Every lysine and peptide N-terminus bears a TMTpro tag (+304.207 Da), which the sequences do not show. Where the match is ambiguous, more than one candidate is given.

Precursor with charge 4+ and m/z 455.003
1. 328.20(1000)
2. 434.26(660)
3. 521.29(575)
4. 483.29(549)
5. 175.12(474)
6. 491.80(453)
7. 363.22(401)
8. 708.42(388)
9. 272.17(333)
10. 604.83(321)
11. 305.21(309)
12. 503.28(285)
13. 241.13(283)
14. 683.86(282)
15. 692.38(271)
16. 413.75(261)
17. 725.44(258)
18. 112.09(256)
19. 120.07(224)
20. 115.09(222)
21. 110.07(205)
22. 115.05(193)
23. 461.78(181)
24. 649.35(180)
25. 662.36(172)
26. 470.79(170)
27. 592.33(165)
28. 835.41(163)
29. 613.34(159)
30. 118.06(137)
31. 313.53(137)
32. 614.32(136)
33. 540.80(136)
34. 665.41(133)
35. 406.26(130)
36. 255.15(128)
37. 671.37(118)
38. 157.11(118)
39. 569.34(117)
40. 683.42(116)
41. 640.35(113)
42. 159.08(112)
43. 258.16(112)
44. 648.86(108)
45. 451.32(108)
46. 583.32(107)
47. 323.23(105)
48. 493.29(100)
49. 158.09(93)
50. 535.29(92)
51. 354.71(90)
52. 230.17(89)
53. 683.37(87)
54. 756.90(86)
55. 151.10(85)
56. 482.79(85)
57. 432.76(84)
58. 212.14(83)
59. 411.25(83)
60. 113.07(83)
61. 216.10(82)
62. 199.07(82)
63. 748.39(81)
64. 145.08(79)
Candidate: ESAGADTRPTVRPR
Confidence in the match: 99%
Modified residues: only the fixed ones; Elemental formula: C69[13C]7H130N24[15N]2O25; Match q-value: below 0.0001; Taxon: Homo sapiens; Neutral mass: 1815.983 Da; Order not fixed by the main ion series: A5-D6, T7-R8, P9-R12
Annotation: 112.09 immonium R-NH3, 157.11 y1-H2O, 158.09 y1-NH3, 159.08 int(SA), 175.12 y1, 216.10 int(SAG), 255.15 y2-NH3, 258.16 int(TR), 272.17 y2, 305.21 intact tag, 328.20 y8+++, 354.71 y6-NH3++, 363.22 y6++, 406.26 a1, 411.25 y3-NH3, 432.76 y7-NH3++, 434.26 b1, 482.79 y8-H2O++, 483.29 y8-NH3++, 491.80 y8++, 493.29 a2, 503.28 b2-H2O, 521.29 b2, 540.80 y9-NH3++, 592.33 b3, 604.83 y11-NH3++, 613.34 y11++, 640.35 y12-NH3++, 648.86 y12++, 649.35 b4, 683.37 y13-H2O++, 683.86 y13-NH3++, 692.38 y13++, 708.42 y6-NH3, 725.44 y6, 835.41 b6

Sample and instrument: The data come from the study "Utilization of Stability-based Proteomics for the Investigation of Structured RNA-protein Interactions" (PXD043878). The sample material stems from Homo sapiens. LNCaP nuclear lysates treated with RNA ligands; SPROX, TPP or triple helix pulldown; iFASP digestion, TMT 16-plex labelling, offline C18 cleanup; LC-MS/MS on Orbitrap Exploris 480. The sample: strain: LNCaP; material: nuclear lysate. Protein cleavage by trypsin. Tandem mass spectra were obtained on Orbitrap Exploris 480 by means of HCD fragmentation.